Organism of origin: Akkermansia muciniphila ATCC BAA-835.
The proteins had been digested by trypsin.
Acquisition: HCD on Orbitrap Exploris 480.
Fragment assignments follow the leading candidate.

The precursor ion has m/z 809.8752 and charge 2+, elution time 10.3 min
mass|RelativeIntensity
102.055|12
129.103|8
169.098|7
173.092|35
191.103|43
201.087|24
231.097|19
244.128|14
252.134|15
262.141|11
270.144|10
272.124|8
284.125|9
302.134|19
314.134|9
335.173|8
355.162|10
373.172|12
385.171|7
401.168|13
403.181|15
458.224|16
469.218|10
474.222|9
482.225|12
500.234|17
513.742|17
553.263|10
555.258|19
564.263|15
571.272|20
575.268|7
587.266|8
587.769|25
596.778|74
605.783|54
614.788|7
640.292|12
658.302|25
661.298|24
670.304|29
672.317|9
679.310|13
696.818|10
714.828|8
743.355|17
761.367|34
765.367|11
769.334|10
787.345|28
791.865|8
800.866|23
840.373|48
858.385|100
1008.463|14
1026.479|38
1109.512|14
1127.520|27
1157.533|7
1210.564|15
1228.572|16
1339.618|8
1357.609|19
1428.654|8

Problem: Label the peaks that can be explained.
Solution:
* 191.103 = y(2) +TA
* 262.141 = y(3) +A
* 761.367 = y(8)
* 201.087 = b(2) +EA
* 272.124 = b(3) +A
* 401.168 = b(4) +E
* 658.302 = b(6) +KE
* 787.345 = b(7) +E
* 858.385 = b(8) +A
* 1026.479 = b(10) +PA
* 513.742 = b(10)^2+
* 1127.520 = b(11) +T
* 564.263 = b(11)^2+
* 1228.572 = b(12) +T
* 614.788 = b(12)^2+
* 1357.609 = b(13) +E
* 679.310 = b(13)^2+
* 1428.654 = b(14) +A
* 714.828 = b(14)^2+
* 373.172 = y(4)-H2O
* 474.222 = y(5)-H2O
* 575.268 = y(6)-H2O
* 743.355 = y(8)-H2O
* 640.292 = b(6)-H2O
* 769.334 = b(7)-H2O
* 840.373 = b(8)-H2O
* 469.218 = b(9)-H2O^2+
* 1008.463 = b(10)-H2O
* 1109.512 = b(11)-H2O
* 555.258 = b(11)-H2O^2+
* 1210.564 = b(12)-H2O
* 605.783 = b(12)-H2O^2+
* 1339.618 = b(13)-H2O
* 670.304 = b(13)-H2O^2+
* 102.055 = a(1)
* 173.092 = a(2)
* 244.128 = a(3)
* 800.866 = precursor-H2O^2+
* 169.098 = internal-AP
* 231.097 = internal-TE
* 252.134 = internal-PAT-H2O
* 270.144 = internal-PAT
* 284.125 = internal-TEA-H2O
* 302.134 = internal-TEA
* 403.181 = internal-ATTE
* 458.224 = internal-AEKE
* 500.234 = internal-PATTE
* 571.272 = internal-PATTEA

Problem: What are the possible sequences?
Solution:
#1 EAAEKEEAPATTEATA, firm

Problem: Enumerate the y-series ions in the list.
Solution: y2, y3 and y8.

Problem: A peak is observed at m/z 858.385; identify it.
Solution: Peak m/z 858.385 -> b(8): the first 8 residues (EAAEKEEA), charge 1+.

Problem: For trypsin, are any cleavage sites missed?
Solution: 1, namely after K5.